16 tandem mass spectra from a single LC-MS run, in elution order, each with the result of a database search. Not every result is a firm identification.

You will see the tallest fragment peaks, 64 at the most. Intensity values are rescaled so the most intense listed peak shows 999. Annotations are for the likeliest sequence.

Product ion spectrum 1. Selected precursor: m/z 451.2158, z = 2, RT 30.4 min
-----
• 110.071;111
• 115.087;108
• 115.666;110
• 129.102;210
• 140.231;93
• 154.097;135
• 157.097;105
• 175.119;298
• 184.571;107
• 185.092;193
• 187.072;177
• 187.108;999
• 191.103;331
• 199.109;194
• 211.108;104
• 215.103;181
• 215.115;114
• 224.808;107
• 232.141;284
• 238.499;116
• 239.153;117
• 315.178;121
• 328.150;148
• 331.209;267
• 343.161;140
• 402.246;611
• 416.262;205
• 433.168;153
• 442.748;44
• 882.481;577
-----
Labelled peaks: -
Proposed peptide: unassigned
Measured neutral mass: 900.417 Da

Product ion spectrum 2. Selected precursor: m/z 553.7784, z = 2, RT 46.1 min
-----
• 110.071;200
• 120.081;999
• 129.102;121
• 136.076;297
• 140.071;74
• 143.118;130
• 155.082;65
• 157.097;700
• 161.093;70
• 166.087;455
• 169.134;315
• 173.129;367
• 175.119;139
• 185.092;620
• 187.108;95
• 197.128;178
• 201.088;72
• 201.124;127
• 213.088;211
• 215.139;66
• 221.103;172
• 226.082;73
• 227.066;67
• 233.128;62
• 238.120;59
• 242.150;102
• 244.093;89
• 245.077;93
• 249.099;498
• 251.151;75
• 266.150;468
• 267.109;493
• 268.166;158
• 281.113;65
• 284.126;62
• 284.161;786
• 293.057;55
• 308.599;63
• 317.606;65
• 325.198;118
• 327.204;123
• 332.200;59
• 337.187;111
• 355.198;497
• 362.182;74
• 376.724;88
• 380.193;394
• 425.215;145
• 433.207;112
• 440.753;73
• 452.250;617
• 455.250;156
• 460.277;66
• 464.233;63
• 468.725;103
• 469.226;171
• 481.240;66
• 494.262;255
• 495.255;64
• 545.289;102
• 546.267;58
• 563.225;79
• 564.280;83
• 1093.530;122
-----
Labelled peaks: -
Proposed peptide: no peptide assigned
Measured neutral mass: 1105.542 Da

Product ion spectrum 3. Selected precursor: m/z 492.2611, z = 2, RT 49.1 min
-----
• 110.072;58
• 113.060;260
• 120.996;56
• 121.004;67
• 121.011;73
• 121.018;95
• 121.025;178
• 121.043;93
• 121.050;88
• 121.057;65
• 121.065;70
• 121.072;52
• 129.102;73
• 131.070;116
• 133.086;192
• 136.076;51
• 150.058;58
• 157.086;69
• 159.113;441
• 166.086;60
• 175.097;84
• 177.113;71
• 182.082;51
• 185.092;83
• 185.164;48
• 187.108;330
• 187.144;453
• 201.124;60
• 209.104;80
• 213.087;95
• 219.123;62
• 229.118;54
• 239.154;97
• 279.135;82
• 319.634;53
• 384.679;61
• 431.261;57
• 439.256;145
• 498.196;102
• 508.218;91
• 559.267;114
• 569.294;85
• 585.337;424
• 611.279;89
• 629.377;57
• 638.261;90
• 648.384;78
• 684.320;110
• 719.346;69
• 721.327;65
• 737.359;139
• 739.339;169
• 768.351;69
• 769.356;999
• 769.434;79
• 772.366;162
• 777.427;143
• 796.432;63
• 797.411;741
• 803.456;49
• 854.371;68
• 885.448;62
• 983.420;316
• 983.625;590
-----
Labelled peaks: -
Proposed peptide: no peptide assigned
Measured neutral mass: 982.508 Da

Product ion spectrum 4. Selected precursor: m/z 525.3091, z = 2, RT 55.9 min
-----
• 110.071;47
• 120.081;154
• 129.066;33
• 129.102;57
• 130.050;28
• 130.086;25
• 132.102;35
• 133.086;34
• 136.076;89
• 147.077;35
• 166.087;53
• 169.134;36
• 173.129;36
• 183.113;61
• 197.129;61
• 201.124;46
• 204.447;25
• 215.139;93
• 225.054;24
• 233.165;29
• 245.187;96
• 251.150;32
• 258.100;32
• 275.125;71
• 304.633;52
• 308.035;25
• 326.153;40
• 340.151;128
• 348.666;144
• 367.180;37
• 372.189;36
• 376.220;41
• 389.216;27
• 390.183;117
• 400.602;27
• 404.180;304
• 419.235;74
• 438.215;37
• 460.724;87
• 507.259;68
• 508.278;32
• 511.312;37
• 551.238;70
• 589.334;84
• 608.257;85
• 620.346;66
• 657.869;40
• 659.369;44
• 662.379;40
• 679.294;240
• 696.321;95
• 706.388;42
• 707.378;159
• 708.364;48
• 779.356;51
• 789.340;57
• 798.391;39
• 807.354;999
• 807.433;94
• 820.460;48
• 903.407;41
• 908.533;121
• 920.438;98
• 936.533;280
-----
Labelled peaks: -
Proposed peptide: none found
Measured neutral mass: 1048.604 Da
Several fragments fit a peptide of similar m/z: HHFEGAQIL [z=2] - y1 132.102, y2 245.187, b2 275.125, b4 551.238, b5 608.257, b6 679.294, b7 807.354, b8 920.438

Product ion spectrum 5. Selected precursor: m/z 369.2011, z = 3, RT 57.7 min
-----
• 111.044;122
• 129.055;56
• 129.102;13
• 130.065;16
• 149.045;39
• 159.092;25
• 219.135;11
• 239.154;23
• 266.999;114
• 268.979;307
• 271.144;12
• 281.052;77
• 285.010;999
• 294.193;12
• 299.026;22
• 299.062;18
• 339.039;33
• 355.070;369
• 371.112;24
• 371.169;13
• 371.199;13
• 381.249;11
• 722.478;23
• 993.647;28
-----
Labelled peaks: -
Proposed peptide: unknown
Measured neutral mass: 1104.581 Da

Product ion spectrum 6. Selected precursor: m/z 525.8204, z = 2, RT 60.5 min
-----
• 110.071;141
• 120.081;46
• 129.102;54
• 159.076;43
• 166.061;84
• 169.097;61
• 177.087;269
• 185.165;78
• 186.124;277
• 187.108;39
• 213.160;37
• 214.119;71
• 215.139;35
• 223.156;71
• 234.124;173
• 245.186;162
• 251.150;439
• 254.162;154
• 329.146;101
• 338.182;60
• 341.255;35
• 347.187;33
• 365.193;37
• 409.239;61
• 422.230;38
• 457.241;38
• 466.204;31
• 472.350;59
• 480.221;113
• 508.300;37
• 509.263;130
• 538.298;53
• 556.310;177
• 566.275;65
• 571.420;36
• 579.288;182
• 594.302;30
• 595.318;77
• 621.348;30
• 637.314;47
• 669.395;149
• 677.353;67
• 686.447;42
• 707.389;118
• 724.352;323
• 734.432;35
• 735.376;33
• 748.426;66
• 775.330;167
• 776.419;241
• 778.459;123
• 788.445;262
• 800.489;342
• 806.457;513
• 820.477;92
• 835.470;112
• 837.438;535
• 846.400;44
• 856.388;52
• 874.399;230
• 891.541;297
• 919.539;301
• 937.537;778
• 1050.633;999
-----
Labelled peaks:
1050.633 → prec
806.457 → b7
251.150 → b2
800.489 → y7
919.539 → b8
891.541 → a8
788.445 → b7-H2O
579.288 → b5
245.186 → y2
110.071 → immonium H
778.459 → a7
707.389 → b6
480.221 → b4
329.146 → int. NDV
223.156 → a2
472.350 → y4
686.447 → y6
457.241 → int. NDVK
365.193 → b3
571.420 → y5
341.255 → int. KVL
347.187 → b3-H2O
466.204 → int. HNDV
Proposed peptide: IHNDVKVLL (very high, 99%)
Precursor error: +2.8 ppm
Species: Homo sapiens
Measured neutral mass: 1049.626 Da
Residues the ladder does not order: I1-H2

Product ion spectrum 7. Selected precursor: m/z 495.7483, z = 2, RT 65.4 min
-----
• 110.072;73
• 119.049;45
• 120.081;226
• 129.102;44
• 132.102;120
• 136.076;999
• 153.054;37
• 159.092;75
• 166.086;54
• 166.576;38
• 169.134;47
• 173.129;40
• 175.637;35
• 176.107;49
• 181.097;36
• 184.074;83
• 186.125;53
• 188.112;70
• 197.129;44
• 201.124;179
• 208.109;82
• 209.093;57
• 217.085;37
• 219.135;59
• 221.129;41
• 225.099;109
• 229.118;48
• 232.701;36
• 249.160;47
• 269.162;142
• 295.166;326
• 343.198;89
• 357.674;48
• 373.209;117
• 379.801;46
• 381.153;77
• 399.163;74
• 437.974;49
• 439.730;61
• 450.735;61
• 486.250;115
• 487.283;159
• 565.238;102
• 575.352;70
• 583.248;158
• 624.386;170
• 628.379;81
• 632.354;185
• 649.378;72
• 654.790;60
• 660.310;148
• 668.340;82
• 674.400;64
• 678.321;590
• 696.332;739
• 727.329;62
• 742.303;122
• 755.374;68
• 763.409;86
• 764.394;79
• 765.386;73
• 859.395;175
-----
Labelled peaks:
136.076 → immonium Y
696.332 → b7
678.321 → b7-H2O
295.166 → y2
201.124 → int. SL
859.395 → b8
583.248 → b6
132.102 → y1
225.099 → b2
565.238 → b6-H2O
668.340 → a7
381.153 → b4-H2O
399.163 → b4
110.072 → immonium H
173.129 → int. SL-CO
Proposed peptide: SHSSPSLYL (very high, 98%)
Precursor error: +0.2 ppm
Species: Homo sapiens
Measured neutral mass: 989.482 Da
Residues the ladder does not order: S1-H2, P5-S6

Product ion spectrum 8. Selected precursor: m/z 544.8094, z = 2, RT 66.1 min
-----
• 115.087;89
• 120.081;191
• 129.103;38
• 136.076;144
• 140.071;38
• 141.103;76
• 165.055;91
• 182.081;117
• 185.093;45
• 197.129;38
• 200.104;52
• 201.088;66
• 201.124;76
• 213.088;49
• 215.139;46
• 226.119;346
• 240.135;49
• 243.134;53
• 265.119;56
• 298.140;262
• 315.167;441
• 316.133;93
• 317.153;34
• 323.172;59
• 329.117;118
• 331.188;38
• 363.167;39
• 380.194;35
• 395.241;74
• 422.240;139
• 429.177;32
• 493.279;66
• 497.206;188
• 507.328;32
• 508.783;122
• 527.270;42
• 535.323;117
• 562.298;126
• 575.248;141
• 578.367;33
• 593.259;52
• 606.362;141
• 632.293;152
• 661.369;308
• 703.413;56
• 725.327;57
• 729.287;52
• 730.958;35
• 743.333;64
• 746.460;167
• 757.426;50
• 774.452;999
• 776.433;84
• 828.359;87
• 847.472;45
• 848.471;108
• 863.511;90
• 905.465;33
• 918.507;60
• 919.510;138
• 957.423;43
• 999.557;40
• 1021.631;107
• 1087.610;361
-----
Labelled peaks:
774.452 → b8
315.167 → y3
661.369 → b7
298.140 → y3-NH3
746.460 → a8
422.240 → int. PPQV
562.298 → b6
535.323 → int. PPQVL
141.103 → a2
201.088 → y2-NH3
323.172 → int. PPQ
200.104 → y2-H2O
757.426 → b8-NH3
240.135 → b3
999.557 → b10
Proposed peptide: APAPPQVLPQA (high, 95%)
Precursor error: +1.5 ppm
Species: Homo sapiens
Measured neutral mass: 1087.604 Da
Residues the ladder does not order: A1-A3, P4-Q6, P9-Q10

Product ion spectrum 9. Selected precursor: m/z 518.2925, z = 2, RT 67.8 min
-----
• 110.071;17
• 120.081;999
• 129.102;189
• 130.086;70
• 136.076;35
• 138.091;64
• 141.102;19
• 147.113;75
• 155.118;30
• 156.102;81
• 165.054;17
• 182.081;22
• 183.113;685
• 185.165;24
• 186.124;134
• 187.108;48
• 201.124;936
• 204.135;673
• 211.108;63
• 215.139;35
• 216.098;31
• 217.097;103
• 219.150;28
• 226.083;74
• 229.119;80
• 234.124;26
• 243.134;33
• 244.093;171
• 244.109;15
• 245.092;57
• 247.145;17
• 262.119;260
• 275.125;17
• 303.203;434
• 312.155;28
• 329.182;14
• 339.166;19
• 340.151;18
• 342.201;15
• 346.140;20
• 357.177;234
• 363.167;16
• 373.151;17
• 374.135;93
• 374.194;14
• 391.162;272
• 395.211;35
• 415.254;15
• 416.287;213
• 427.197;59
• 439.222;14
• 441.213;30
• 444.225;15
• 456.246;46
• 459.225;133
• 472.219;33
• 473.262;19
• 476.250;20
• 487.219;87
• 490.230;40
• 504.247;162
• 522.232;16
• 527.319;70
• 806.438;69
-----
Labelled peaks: -
Proposed peptide: none found
Measured neutral mass: 1034.570 Da

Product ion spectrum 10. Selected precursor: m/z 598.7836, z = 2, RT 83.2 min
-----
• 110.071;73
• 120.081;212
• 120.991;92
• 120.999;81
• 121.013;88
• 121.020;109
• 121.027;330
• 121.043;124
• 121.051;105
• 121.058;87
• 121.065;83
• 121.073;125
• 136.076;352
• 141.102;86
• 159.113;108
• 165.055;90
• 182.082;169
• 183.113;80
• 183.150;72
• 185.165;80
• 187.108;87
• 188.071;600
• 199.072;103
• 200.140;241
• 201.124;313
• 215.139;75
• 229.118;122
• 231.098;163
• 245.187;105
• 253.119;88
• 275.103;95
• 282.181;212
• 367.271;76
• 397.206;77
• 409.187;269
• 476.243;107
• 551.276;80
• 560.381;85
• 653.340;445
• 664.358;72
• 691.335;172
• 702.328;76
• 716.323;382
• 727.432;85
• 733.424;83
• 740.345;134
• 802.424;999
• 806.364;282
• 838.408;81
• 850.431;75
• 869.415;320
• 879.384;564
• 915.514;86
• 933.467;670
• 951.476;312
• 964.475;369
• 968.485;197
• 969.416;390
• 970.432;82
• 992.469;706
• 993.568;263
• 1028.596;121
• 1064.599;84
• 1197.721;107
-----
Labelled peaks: -
Proposed peptide: no reliable match
Measured neutral mass: 1195.553 Da

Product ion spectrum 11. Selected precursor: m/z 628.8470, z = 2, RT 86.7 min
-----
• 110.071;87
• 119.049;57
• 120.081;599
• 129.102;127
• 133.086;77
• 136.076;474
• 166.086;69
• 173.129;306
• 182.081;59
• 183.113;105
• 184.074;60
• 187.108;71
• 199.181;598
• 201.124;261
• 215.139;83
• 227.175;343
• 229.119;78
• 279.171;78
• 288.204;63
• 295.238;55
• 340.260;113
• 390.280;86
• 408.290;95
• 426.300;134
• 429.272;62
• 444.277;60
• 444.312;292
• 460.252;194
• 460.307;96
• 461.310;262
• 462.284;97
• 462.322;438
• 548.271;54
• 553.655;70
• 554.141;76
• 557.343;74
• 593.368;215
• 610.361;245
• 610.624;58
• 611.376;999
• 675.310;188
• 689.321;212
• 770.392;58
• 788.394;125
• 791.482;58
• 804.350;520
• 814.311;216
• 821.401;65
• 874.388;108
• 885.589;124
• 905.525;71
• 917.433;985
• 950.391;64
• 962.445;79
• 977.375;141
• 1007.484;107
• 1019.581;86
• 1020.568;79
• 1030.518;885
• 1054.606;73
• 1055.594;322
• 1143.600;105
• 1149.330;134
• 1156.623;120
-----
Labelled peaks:
917.433 → y8
1030.518 → y9
199.181 → a2
804.350 → y7
227.175 → b2
689.321 → y6
460.252 → y4
340.260 → b3
1143.600 → y10
288.204 → y2
Proposed peptide: ILILDNDGDRL (very high, 99%)
Precursor error: +1.8 ppm
Species: Homo sapiens
Measured neutral mass: 1255.679 Da
Residues the ladder does not order: N6-D7, G8-D9, R10-L11

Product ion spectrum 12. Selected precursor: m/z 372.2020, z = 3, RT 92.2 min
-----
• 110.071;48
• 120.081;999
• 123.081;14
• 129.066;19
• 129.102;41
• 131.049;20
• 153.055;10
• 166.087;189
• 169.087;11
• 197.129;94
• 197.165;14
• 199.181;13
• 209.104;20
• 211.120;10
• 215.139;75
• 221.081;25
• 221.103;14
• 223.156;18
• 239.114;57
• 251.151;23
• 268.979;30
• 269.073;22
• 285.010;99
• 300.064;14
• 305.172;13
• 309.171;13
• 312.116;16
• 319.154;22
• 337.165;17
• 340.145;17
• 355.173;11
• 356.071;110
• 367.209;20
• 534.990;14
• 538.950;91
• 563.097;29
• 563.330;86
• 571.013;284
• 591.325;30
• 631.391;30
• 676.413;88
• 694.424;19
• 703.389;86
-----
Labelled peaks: -
Proposed peptide: unknown
Measured neutral mass: 1113.584 Da

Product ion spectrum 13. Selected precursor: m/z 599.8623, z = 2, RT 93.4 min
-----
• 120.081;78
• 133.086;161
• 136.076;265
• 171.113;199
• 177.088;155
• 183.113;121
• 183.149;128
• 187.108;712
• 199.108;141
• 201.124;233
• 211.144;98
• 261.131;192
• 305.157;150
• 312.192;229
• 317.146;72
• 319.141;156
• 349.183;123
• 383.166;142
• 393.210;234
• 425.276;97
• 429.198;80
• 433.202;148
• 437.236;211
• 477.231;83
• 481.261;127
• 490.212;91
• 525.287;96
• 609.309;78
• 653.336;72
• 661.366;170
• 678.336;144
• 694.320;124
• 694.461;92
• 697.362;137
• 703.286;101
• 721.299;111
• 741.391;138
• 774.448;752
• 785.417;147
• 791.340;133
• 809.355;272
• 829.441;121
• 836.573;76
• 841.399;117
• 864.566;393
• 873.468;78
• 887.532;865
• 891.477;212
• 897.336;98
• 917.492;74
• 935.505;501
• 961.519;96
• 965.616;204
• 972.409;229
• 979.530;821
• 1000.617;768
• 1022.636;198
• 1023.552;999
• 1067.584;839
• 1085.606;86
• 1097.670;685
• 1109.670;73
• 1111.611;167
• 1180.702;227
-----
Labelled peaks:
887.532 → y9
1000.617 → y10
774.448 → y8
1097.670 → y11
864.566 → b8
312.192 → b3
965.616 → b9
171.113 → a2
1022.636 → b10
661.366 → y7
177.088 → y2
199.108 → b2
425.276 → b4
694.461 → b6
836.573 → a8
1109.670 → b11
317.146 → y4-H2O
Proposed peptide: TPLLLRGLTGSA (very high, 99%)
Precursor error: +1.6 ppm
Species: Homo sapiens
Measured neutral mass: 1197.710 Da
Residues the ladder does not order: G7-L8

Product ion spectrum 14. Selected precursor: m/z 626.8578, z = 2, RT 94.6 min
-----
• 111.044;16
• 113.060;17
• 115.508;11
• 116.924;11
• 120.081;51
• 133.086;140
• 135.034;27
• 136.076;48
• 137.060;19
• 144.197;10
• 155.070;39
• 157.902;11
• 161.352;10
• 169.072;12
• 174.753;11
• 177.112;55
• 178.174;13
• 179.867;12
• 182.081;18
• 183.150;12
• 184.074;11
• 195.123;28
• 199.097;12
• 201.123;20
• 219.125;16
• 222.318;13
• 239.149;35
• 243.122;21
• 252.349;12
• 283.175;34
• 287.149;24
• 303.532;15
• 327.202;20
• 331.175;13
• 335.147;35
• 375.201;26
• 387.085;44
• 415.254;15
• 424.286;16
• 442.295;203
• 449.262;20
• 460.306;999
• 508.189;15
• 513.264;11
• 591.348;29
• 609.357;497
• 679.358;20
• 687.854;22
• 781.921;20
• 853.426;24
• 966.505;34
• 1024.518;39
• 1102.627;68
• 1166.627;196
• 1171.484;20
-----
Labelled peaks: -
Proposed peptide: unidentified
Measured neutral mass: 1251.701 Da

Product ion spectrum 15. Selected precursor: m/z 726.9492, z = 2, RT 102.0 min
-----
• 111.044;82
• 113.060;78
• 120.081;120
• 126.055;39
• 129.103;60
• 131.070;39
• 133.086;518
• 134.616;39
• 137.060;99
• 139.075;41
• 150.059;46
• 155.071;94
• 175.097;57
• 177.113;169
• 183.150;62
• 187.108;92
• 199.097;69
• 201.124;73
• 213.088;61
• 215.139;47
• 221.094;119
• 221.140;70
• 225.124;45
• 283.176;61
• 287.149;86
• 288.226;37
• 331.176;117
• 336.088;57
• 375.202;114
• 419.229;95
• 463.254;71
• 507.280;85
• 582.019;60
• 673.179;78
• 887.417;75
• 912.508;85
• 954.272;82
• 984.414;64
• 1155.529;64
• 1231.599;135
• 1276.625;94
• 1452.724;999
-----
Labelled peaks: -
Proposed peptide: unknown
Measured neutral mass: 1451.884 Da

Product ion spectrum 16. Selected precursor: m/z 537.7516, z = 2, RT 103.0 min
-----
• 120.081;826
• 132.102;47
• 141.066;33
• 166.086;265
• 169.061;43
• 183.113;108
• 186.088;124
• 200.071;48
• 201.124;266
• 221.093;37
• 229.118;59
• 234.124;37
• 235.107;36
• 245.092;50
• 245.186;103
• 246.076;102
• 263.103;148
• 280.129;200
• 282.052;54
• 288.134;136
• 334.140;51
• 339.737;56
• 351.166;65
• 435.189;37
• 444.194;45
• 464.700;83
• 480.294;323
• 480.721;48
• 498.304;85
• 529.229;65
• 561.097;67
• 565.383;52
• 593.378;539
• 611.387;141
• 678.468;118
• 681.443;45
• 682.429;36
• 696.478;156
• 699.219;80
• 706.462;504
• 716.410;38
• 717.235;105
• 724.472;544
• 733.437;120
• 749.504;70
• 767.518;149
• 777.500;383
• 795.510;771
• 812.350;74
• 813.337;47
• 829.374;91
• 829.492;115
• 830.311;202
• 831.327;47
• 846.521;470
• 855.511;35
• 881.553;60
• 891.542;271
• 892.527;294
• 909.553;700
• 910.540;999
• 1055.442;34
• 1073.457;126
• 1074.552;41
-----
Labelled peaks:
830.311 → b7
717.235 → b6
245.186 → y2
699.219 → b6-H2O
529.229 → prec-NH3 2+
132.102 → y1
Proposed peptide: DHMDSMLLL (low, 50%); else ANSSHQVANF (very low, 5%); else anything else (low, 45%)
More than one sequence is compatible with the scan.
Measured neutral mass: 1073.489 Da
Another precursor seems to contribute: EVIRLIANF [z=2] - y1 166.086, b2 229.118, y2 280.129, y3 351.166, b4 498.304, b5 611.387, b6 724.472, y6 733.437, b7 795.510, y7 846.521, b8 909.553

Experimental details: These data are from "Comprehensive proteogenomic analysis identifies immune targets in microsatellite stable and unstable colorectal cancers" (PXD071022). The origin of the sample is Homo sapiens. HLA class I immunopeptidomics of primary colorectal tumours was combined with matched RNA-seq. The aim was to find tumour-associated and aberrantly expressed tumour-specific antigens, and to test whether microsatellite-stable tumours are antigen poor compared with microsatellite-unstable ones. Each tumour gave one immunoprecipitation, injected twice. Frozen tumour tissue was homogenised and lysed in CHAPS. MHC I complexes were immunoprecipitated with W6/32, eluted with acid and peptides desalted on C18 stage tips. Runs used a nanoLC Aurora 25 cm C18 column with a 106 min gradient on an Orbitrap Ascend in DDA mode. Conditions of this sample: material: primary tumor tissue (colon); clinical group: colorectal adenocarcinoma; extract: HLA class I peptides (W6/32 immunoprecipitation). Protease: none. The instrument used was Orbitrap Ascend.